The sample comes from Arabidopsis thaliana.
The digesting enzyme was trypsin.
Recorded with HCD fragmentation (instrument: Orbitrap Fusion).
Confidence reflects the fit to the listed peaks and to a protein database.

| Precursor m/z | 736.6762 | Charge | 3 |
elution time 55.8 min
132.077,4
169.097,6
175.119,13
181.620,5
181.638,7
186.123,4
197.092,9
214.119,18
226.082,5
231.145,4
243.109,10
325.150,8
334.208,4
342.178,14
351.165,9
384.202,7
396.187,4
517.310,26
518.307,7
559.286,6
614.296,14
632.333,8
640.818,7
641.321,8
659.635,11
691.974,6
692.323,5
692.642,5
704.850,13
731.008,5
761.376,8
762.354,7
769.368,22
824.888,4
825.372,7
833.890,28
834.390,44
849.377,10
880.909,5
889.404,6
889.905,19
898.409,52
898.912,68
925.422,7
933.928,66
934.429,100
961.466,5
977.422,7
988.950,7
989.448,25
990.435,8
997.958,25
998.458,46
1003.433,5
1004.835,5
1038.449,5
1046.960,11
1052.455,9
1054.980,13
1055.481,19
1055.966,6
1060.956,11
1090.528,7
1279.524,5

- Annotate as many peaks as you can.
    175.119 y1
  186.123 a2
  197.092 b2-NH3
  214.119 b2
  243.109 internal NQ
  325.150 b3-NH3
  342.178 b3
  396.187 b4-NH3
  517.310 y5
  559.286 y10++
  632.333 y6
  640.818 y11++
  641.321 y11++ iso1
  704.850 y12++
  731.008 precursor-NH3+++
  761.376 y7
  769.368 y13++
  824.888 y14-H2O++
  825.372 y14-NH3++
  833.890 y14++
  834.390 y14++ iso1
  889.404 y15-H2O++
  889.905 y15-NH3++
  898.409 y15++
  898.912 y15++ iso1
  925.422 y16-NH3++
  933.928 y16++
  934.429 y16++ iso1
  961.466 y9
  988.950 y17-H2O++
  989.448 y17-NH3++
  997.958 y17++
  998.458 y17++ iso1
  1054.980 y18++
  1055.481 y18++ iso1

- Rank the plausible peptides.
  VNQAEEEQYRAEEDAASLR, probability 0.99

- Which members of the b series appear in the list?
  b2 and b3.

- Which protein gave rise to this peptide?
  (thale cress) hypothetical protein (AT9943_LOCUS22579, A0A7G2FHF4), residues 145 to 163 (shared; other genes: 3).

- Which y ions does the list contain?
  y1, y5, y6, y7, y9, y10, y11, y12, y13, y14, y15, y16, y17 and y18.